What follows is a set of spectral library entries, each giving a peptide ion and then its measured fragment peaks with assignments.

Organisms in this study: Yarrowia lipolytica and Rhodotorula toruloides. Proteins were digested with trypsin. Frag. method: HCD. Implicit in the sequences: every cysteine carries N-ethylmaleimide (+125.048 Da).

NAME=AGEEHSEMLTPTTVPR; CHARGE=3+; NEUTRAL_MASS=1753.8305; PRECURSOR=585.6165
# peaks
- 171.113:5 (int. TP-CO)
- 172.071:8
- 175.119:4 (y1+)
- 186.124:5 (y3++)
- 199.108:4 (int. TP)
- 272.172:6 (y2+)
- 286.115:14
- 317.687:4
- 323.136:5
- 335.698:63 (y6++)
- 340.162:6
- 357.189:10
- 385.184:9
- 386.222:9 (y7++)
- 398.169:6
- 472.289:18 (y4+)
- 478.712:8
- 498.341:10
- 543.234:14 (b10++)
- 567.795:4
- 573.337:26 (y5+)
- 573.612:6
- 576.802:5
- 579.615:19 (precursor-H2O+++)
- 583.322:7
- 599.388:14
- 652.379:10 (y6-H2O+)
- 670.390:100 (y6+)
- 728.430:7
- 740.287:14 (b7+)
- 771.437:12 (y7+)
- 785.453:87
- 853.324:4
- 871.326:42 (b8+)
- 884.520:14 (y8+)
- 956.418:4 (a9+)
- 972.374:4
- 984.412:34 (b9+)
- 1067.445:16 (b10-H2O+)
- 1085.456:16 (b10+)
Chance of being right: 99%

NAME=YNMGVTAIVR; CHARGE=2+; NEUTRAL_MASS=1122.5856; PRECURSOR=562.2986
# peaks
- 120.080:9
- 129.102:6
- 136.075:77 (Imm-Y)
- 143.118:12
- 147.113:8
- 173.129:6 (int. VT-CO)
- 175.119:14 (y1+)
- 178.325:7
- 193.097:6
- 201.125:8 (int. VT)
- 233.092:20
- 250.119:8 (a2+)
- 261.088:19 (b2-NH3+)
- 278.114:80 (b2+)
- 387.273:7 (y3+)
- 409.158:5 (b3+)
- 421.157:8
- 423.749:6 (y8++)
- 449.152:14 (b4-NH3+)
- 458.311:11 (y4+)
- 497.322:8
- 514.267:13
- 544.781:5
- 553.787:10 (precursor-NH3++)
- 559.359:76 (y5+)
- 559.444:5
- 584.354:11
- 639.312:8
- 658.428:26 (y6+)
- 715.450:89 (y7+)
- 738.381:16
- 782.334:9
- 846.491:100 (y8+)
- 889.422:5
- 894.472:10
- 922.467:5
- 952.439:18
- 960.536:20 (y9+)
- 1009.504:6
- 1027.525:8
Chance of being right: 99%

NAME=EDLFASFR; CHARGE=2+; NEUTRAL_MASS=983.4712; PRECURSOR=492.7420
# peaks
- 120.080:44 (Imm-F)
- 120.090:1
- 136.075:3
- 175.118:7 (y1+)
- 178.324:1
- 181.059:3
- 191.117:2 (int. FA-CO)
- 199.070:5
- 201.122:2
- 217.081:6 (a2+)
- 219.112:2 (int. FA)
- 227.065:14 (b2-H2O+)
- 233.163:6 (int. LF-CO)
- 245.075:28 (b2+)
- 261.158:2 (int. LF)
- 294.143:3
- 305.159:3 (y2-NH3+)
- 312.154:5
- 314.165:6 (y5++)
- 322.186:7 (y2+)
- 340.149:10 (b3-H2O+)
- 358.160:8 (b3+)
- 370.706:2 (y6++)
- 377.168:1
- 392.191:2 (y3-NH3+)
- 409.218:44 (y3+)
- 441.212:4
- 459.222:7
- 462.244:3 (y4-H2O+)
- 463.229:2 (y4-NH3+)
- 474.727:1
- 480.255:100 (y4+)
- 487.217:9 (b4-H2O+)
- 558.254:1 (b5-H2O+)
- 609.309:1 (y5-H2O+)
- 610.298:2 (y5-NH3+)
- 617.367:2
- 627.323:82 (y5+)
- 740.407:28 (y6+)
- 855.433:7 (y7+)
Chance of being right: 99%

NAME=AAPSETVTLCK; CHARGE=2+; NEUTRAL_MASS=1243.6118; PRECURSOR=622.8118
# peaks
- 115.085:6 (a2+)
- 129.101:2 (y1-H2O+)
- 143.080:4 (b2+)
- 147.112:3 (y1+)
- 157.096:5 (int. PS-CO)
- 167.080:1 (int. PS-H2O)
- 178.323:2
- 185.091:7 (int. PS)
- 201.068:1
- 213.121:2
- 215.138:1 (int. TL)
- 296.123:5 (int. PSE-H2O)
- 314.133:4 (int. PSE)
- 375.169:7 (y2+)
- 397.171:2
- 415.181:3 (int. PSET)
- 472.257:1
- 488.254:3 (y3+)
- 494.241:1 (y8-H2O++)
- 496.241:2
- 514.248:2 (int. PSETV)
- 525.289:1
- 542.770:7 (y9-H2O++)
- 551.775:100 (y9++)
- 587.292:2 (y10++)
- 589.299:8 (y4+)
- 597.289:2
- 615.295:1 (int. PSETVT)
- 688.368:5 (y5+)
- 710.373:2
- 789.416:12 (y6+)
- 900.447:1 (y7-H2O+)
- 918.459:16 (y7+)
- 987.478:3 (y8-H2O+)
- 1001.431:1
- 1003.462:2
- 1005.490:33 (y8+)
- 1015.477:4
- 1084.535:1 (y9-H2O+)
- 1102.543:17 (y9+)
Chance of being right: 99%

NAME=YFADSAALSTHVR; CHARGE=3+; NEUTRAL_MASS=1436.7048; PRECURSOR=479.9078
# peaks
- 110.070:17 (Imm-H)
- 120.080:54 (Imm-F)
- 136.075:100 (Imm-Y)
- 143.117:40
- 148.223:17
- 159.076:8 (int. SA)
- 171.112:9
- 175.118:18 (y1+)
- 191.117:8
- 256.092:10 (int. ADS-H2O)
- 274.103:9 (int. ADS)
- 283.144:86 (a2+)
- 311.139:19 (b2+)
- 327.130:9
- 345.141:13 (int. ADSA)
- 392.227:10 (y7++)
- 411.247:8 (y3+)
- 416.178:11
- 427.746:8 (y8++)
- 457.171:22
- 471.262:13 (y9++)
- 512.295:14 (y4+)
- 517.274:17
- 528.776:15 (y10++)
- 553.245:10
- 558.917:11
- 559.250:13
- 564.296:46 (y11++)
- 576.592:10
- 582.594:14
- 582.929:18
- 599.329:65 (y5+)
- 618.321:11
- 637.830:16 (y12++)
- 672.312:8
- 686.336:8
- 712.413:51 (y6+)
- 783.450:37 (y7+)
- 854.487:12 (y8+)
- 941.522:17 (y9+)
Chance of being right: 99%